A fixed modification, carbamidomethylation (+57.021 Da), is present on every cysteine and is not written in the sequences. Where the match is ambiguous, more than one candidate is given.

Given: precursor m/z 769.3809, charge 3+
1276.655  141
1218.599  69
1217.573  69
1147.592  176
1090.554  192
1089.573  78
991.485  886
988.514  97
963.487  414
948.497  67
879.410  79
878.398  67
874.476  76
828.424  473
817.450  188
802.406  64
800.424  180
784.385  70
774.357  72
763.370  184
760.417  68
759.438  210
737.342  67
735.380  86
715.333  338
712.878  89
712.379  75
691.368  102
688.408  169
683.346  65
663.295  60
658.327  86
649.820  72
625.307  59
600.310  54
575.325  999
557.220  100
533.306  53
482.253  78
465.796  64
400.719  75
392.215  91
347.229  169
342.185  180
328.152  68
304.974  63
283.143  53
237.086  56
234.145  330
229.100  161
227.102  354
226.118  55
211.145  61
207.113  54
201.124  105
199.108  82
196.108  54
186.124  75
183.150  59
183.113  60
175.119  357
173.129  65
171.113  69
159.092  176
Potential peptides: {"LDNRDTIYPETNDAIPMISK": 0.99}
Modifications: none
Matched intensity: 65%
Cleavages seen: 12 of 19
Taxon: Dreissena polymorpha
Residues the ladder does not order: L1-T6, P16-M17, S19-K20
Marked peaks:
  183.15 int. IP-CO
  199.11 int. PE-CO
  201.12 a2
  211.15 int. IP
  227.10 int. PE
  229.10 int. PM
  234.15 y2
  328.15 int. PET
  342.19 int. IPM
  347.23 y3
  557.22 int. PETND
  575.33 y5
  649.82 y12-NH3^2
  658.33 y12^2
  688.41 y6
  715.33 b6
  759.44 y7
  763.37 precursor-H2O^3
  774.36 b13^2
  800.42 a7
  828.42 b7
  874.48 y8
  963.49 a8
  988.51 y9
  991.49 b8
  1089.57 y10
  1217.57 b10
  1218.60 y11

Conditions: Organism: Dreissena polymorpha. For digestion, trypsin was used. Spectrometer: Q Exactive.